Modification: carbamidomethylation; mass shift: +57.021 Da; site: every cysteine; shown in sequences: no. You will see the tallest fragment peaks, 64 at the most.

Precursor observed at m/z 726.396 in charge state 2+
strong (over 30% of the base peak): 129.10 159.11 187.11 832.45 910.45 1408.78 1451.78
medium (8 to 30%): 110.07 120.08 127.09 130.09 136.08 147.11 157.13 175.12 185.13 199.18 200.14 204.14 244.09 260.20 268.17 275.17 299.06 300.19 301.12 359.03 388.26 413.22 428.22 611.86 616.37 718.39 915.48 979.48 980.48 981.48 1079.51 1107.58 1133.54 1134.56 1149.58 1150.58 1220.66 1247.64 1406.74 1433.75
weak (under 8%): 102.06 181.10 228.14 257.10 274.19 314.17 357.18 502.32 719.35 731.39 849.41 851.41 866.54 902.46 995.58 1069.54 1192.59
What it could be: no peptide assigned
Measured neutral mass: 1450.777 Da

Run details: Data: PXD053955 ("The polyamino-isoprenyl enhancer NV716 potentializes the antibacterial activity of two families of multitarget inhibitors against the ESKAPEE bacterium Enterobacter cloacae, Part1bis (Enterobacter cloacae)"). The specimen is from Enterobacter cloacae. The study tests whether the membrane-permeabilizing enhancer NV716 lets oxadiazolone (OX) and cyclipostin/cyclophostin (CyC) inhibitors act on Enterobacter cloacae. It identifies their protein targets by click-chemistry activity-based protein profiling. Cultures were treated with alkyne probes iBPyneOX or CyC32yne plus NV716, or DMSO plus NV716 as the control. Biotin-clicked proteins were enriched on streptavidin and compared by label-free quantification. Recorded for this sample: strain: ATCC 23355; material: cell lysate; extract: streptavidin enrichment of click-labelled proteins. Protease: trypsin. Acquisition was done on Q Exactive Plus. Where isotope peaks gave a fragment's charge, it was converted to its singly charged m/z.